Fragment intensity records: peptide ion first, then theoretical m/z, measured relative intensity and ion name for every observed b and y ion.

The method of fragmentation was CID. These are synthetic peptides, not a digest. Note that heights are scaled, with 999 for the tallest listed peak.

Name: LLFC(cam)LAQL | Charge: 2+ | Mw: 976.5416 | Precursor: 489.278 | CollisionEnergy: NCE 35
#Mass	int	assignment
227.175	360	b2
374.244	50	b3
444.282	10	y4
604.312	80	y5
718.396	20	b6
751.381	999	y6
846.454	90	b7
864.465	20	y7

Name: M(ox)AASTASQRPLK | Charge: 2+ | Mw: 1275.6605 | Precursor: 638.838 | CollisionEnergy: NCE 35
#Mass	int	assignment
219.080	500	b2
290.117	333	b3
357.250	500	y3
494.283	333	y9 2+
513.351	666	y4
529.801	833	y10 2+
565.785	333	b11 2+
728.441	999	y6
799.478	833	y7
900.526	666	y8
920.425	500	b9
987.558	999	y9
1058.595	500	y10
1130.562	333	b11

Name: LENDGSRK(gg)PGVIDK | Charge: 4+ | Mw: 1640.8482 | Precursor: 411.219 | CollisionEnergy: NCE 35
#Mass	int	assignment
147.113	60	y1
188.116	20	y3 2+
237.650	20	y4 2+
243.134	290	b2
262.140	80	y2
314.687	210	y6 2+
338.837	120	b8 3+
357.177	40	b3
371.188	20	b9 3+
371.884	120	y9 3+
375.224	500	y3
386.683	60	b7 2+
390.195	60	b10 3+
390.891	619	y10 3+
423.218	390	b11 3+
429.233	170	y11 3+
435.756	40	y7 2+
460.913	260	b12 3+
467.248	959	y12 3+
472.204	270	b4
474.292	150	y4
499.255	260	b13 3+
507.752	30	b8 2+
510.262	999	y13 3+
513.806	130	y8 2+
529.225	110	b5
531.314	100	y5
556.278	30	b9 2+
557.322	120	y9 2+
584.789	30	b10 2+
585.833	460	y10 2+
616.257	20	b6
628.366	260	y6
634.323	80	b11 2+
643.347	200	y11 2+
690.865	20	b12 2+
700.368	10	y12 2+
772.358	10	b7

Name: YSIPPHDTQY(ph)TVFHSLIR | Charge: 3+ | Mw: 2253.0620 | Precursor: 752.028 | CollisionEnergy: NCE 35
#Mass	int	assignment
313.193	14	y5 2+
386.727	29	y6 2+
488.319	57	y4
520.246	29	b9 2+
608.300	14	y9 2+
625.378	243	y5
641.761	14	b10 2+
692.284	29	b11 2+
695.351	43	b6
722.853	29	y11 2+
772.446	100	y6
780.366	29	y12 2+
810.378	14	b7
848.896	57	y13 2+
871.515	29	y7
883.882	43	b14 2+
897.422	185	y14 2+
911.426	29	b8
927.398	43	b15 2+
945.949	999	y15 2+
972.562	14	y8
983.940	14	b16 2+
1002.491	71	y16 2+
1039.484	71	b9
1040.482	29	b17 2+
1046.007	57	y17 2+

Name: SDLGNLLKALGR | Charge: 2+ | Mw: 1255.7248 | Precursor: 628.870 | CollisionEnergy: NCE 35
#Mass	int	assignment
232.140	579	y2
316.150	60	b3
329.224	10	y6 2+
345.224	350	y3
373.172	130	b4
416.262	929	y4
442.787	70	y8 2+
456.761	10	b9 2+
471.298	240	y9 2+
487.215	120	b5
513.303	30	b10 2+
527.840	999	y10 2+
541.814	30	b11 2+
544.357	220	y5
585.354	120	y11 2+
600.299	519	b6
657.441	30	y6
713.383	40	b7
770.525	20	y7
841.478	450	b8
884.568	170	y8
912.515	180	b9
941.589	330	y9
1025.599	659	b10
1054.673	20	y10
1082.620	160	b11

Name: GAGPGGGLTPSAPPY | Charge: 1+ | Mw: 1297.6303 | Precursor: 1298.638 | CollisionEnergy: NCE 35
#Mass	int	assignment
376.187	67	y3
631.309	266	y6
668.336	80	b9
732.356	80	y7
765.389	13	b10
852.421	67	b11
923.458	999	b12
1020.511	40	b13
1113.557	80	y12
1117.564	27	b14
1170.579	226	y13

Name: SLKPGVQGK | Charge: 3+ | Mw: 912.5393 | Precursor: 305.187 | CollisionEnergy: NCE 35
#Mass	int	assignment
166.600	10	y3 2+
201.123	120	b2
204.134	30	y2
242.150	20	b5 2+
291.684	30	b6 2+
293.171	60	y6 2+
332.193	70	y3
355.713	20	b7 2+
357.219	999	y7 2+
413.761	140	y8 2+
483.293	20	b5
585.336	30	y6

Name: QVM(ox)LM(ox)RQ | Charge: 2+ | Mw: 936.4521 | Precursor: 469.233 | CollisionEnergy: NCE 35
#Mass	int	assignment
147.076	100	y1
228.134	100	b2
303.178	774	y2
355.670	537	y5 2+
375.170	612	b3
396.199	325	b6 2+
405.204	87	y6 2+
450.213	999	y3
488.254	37	b4
563.297	749	y4
635.289	50	b5
710.332	350	y5
791.390	150	b6
809.401	25	y6

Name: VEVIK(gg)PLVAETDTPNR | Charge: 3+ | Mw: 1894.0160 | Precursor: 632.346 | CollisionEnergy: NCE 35
#Mass	int	assignment
229.118	270	b2
244.135	20	y4 2+
289.162	10	y2
328.187	180	b3
342.208	30	b5 2+
352.172	20	y6 2+
386.215	170	y3
416.693	30	y7 2+
441.271	120	b4
447.276	50	b7 2+
452.212	50	y8 2+
487.262	190	y4
496.811	110	b8 2+
501.746	70	y9 2+
532.329	100	b9 2+
558.288	100	y10 2+
602.289	330	y5
606.815	500	y11 2+
647.374	90	b11 2+
683.409	290	b5
703.337	320	y6
704.888	150	b12 2+
727.884	280	y12 2+
755.412	120	b13 2+
780.461	40	b6
784.426	649	y13 2+
803.938	20	b14 2+
832.380	180	y7
833.960	999	y14 2+
860.959	60	b15 2+
893.545	50	b7
898.481	60	y15 2+
903.417	110	y8
992.614	80	b8
1002.485	30	y9
1063.651	30	b9
1192.694	10	b10
1212.622	40	y11

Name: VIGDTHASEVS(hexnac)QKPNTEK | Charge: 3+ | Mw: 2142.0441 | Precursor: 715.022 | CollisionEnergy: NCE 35
#Mass	int	assignment
213.160	20	b2
270.181	10	b3
385.208	20	b4
486.256	10	b5
567.786	10	y8 2+
588.299	70	y5
617.320	80	y9 2+
623.315	50	b6
650.307	20	b11 2+
681.841	200	y10 2+
694.352	40	b7
760.876	30	y12 2+
778.384	130	b13 2+
781.384	10	b8
829.405	70	y13 2+
844.452	10	y7
879.929	70	y14 2+
910.427	60	b9
937.442	30	y15 2+
965.953	999	y16 2+
998.977	10	b17 2+
1009.495	40	b10
1022.495	10	y17 2+

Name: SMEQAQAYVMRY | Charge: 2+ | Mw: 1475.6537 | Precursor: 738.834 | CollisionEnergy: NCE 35
#Mass	int	assignment
219.080	20	b2
338.182	240	y2
348.122	40	b3
469.223	460	y3
476.181	50	b4
547.218	140	b5
565.277	40	y9 2+
568.291	519	y4
629.798	100	y10 2+
648.297	999	b11 2+
675.277	130	b6
731.354	290	y5
746.314	40	b7
802.392	320	y6
909.377	260	b8
930.450	300	y7
1001.487	190	y8
1008.445	230	b9
1129.546	90	y9
1139.486	140	b10
1258.589	50	y10

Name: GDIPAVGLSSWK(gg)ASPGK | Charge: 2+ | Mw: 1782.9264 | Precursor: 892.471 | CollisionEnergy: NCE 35
#Mass	int	assignment
301.187	100	y3
388.219	90	y4
454.230	20	b5
459.256	50	y5
553.298	50	b6
587.814	20	y10 2+
610.320	30	b7
665.859	40	y12 2+
701.394	80	y6
723.404	70	b8
749.904	999	y14 2+
806.446	210	y15 2+
810.436	50	b9
863.960	10	y16 2+
974.505	120	y8
1061.537	260	y9
1083.547	30	b11
1174.621	80	y10
1231.643	470	y11
1325.685	50	b12
1330.711	80	y12
1396.722	70	b13
1401.749	30	y13
1483.754	120	b14
1498.801	50	y14